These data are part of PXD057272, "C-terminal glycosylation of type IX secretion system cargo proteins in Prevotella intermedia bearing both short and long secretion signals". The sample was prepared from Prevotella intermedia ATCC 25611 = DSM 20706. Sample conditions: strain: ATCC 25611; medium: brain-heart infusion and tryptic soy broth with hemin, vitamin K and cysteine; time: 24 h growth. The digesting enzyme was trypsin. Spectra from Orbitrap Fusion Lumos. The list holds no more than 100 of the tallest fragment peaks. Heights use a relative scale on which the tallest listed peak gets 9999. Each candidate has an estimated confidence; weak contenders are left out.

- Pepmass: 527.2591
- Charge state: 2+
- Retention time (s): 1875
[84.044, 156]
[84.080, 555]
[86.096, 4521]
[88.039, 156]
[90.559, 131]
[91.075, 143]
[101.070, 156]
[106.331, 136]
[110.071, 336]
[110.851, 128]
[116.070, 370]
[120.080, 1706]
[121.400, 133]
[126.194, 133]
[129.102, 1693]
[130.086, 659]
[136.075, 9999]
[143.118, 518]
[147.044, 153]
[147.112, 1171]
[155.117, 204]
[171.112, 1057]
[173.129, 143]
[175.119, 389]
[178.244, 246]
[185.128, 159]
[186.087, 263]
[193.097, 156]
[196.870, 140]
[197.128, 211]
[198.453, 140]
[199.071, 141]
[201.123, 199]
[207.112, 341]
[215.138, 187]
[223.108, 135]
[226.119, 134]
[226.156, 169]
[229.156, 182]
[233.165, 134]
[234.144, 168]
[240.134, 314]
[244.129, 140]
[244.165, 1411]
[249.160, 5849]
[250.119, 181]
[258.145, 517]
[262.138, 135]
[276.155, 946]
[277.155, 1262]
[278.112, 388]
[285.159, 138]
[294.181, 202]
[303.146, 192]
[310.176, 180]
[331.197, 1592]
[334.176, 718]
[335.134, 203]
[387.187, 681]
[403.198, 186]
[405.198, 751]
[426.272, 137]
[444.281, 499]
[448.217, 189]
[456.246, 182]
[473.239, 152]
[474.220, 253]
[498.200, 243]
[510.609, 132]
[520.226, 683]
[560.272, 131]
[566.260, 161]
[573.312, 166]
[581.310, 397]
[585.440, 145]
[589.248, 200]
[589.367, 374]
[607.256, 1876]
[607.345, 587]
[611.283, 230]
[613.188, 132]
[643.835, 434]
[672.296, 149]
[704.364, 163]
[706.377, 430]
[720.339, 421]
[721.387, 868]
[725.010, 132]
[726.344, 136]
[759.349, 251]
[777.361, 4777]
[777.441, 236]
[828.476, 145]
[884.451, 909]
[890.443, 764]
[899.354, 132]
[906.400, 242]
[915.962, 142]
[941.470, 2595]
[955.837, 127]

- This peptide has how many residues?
  Residue count: 9.

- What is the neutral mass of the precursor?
  Evaluating 2 × (m/z − 1.00728) gives 1052.504 Da.

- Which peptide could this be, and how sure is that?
  YLGLSDEEK
Certainty: very high

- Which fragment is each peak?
  147.112: y_1, 276.155: y_2, 405.198: y_3, 520.226: y_4, 607.256: y_5, 720.339: y_6, 777.361: y_7, 890.443: y_8, 277.155: b_2, 334.176: b_3, 129.102: y_1-H2O, 130.086: y_1-NH3, 258.145: y_2-H2O, 387.187: y_3-H2O, 589.248: y_5-H2O, 759.349: y_7-H2O, 249.160: a_2, 173.129: int(LS-CO), 201.123: int(LS), 84.044: immonium E-H2O, 84.080: immonium K-NH3, 86.096: immonium L/I, 88.039: immonium D, 136.075: immonium Y
Probable second peptide in the scan: LGYNYISPK, charge 2, m/z 527.78; its peaks: 171.112: b_2, 244.165: y_2, 331.197: y_3, 444.281: y_4, 448.217: b_4, 607.345: y_5, 611.283: b_5, 721.387: y_6, 884.451: y_7, 941.470: y_8